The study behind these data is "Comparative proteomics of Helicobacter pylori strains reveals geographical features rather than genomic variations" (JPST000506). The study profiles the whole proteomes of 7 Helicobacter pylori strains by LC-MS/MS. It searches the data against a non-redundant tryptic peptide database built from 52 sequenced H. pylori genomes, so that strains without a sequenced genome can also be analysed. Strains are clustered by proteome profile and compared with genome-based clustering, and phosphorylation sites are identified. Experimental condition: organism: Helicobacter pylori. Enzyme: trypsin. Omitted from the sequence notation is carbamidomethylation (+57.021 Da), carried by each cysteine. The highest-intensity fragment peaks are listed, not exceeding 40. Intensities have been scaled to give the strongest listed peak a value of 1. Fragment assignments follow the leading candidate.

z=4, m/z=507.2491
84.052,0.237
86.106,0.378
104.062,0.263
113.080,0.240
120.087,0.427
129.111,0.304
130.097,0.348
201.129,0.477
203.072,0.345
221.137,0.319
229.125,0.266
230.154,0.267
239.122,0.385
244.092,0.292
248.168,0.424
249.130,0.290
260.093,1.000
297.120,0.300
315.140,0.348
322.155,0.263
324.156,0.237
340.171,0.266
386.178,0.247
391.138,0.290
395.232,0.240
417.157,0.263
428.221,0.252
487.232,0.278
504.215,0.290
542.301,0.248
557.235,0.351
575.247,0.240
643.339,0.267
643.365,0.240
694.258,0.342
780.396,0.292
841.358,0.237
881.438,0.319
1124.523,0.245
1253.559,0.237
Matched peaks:
395.232: y3 +FTK
542.301: y4 +F
643.339: y5 +T
780.396: y6 +H
881.438: y7 +T
1124.523: y9 +NE
1253.559: y10 +E
504.215: b5
575.247: b6 +A
230.154: y2-H2O
557.235: b6-H2O
386.178: internal HTF
Best hit: SDGMLAVVENETHTFFTK, probability 0.99
Chemical formula: C89H136N22O30S; Precursor error: +7.9 ppm; Matched intensity: 26%; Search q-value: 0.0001; Measured neutral mass: 2024.967 Da